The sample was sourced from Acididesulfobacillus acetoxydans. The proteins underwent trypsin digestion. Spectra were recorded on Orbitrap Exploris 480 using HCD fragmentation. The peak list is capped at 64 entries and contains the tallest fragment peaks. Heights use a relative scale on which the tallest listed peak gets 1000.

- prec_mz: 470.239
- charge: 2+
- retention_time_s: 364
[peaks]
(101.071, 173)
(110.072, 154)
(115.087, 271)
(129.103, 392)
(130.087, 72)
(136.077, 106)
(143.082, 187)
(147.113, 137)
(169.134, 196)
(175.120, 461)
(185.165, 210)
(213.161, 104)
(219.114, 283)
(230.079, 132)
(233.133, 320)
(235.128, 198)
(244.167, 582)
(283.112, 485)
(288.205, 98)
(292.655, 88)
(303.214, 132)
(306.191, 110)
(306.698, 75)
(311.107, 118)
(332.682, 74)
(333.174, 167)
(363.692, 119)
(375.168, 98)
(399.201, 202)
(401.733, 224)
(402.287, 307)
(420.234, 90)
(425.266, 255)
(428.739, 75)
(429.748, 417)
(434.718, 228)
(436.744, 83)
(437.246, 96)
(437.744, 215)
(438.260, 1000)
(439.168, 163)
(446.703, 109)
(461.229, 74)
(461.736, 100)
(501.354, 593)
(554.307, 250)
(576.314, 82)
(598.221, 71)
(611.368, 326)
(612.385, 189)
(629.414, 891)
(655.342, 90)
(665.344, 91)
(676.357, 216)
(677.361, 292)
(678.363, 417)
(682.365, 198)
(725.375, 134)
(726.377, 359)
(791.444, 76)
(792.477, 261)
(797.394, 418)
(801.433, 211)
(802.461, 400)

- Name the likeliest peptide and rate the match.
  AADQEHLR (99%)

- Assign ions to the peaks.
  y1 175.120, y2 288.205, y3 425.266, y4 554.307, y5 682.365, y6 797.394, y6^2+ 399.201, y7^2+ 434.718, b2 143.082, y5-NH3 665.344, y5-H2O^2+ 332.682, y5-NH3^2+ 333.174, a2 115.087, parent-H2O^2+ 461.229, imm. Q 101.071, imm. H 110.072

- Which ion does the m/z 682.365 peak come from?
  m/z 682.365 is labelled y5, which refers to the last 5 residues (QEHLR), charge 1+.

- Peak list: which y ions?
  y1, y2, y3, y4, y5, y6 and y7.